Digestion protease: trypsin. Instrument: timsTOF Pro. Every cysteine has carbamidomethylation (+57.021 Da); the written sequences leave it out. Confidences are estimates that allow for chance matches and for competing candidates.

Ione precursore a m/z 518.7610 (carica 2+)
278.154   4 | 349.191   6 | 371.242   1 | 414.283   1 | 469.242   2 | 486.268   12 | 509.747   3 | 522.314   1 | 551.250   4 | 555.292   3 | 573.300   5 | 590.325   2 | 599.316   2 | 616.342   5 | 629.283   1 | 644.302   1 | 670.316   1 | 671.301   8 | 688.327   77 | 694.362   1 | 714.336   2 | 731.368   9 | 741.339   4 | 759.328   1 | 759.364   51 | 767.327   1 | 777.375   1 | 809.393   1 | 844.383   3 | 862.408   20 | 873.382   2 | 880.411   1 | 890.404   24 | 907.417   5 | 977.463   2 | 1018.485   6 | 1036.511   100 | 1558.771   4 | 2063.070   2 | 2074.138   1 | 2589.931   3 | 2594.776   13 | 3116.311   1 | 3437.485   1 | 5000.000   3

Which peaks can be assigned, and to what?
prec (1036.511), b_6 (688.327), b_7 (759.364), b_8 (890.404), a_8 (862.408), b_4 (486.268), a_7 (731.368), b_6-NH3 (671.301), y_3 (349.191), b_5 (573.300), y_5 (551.250), y_2 (278.154), b_5-H2O (555.292), b_8-NH3 (873.382), b_4-NH3 (469.242), y_8 (880.411), b_6-H2O (670.316), y_7 (767.327), b_3 (371.242)

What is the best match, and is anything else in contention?
1. RLTDSDAMK [99%]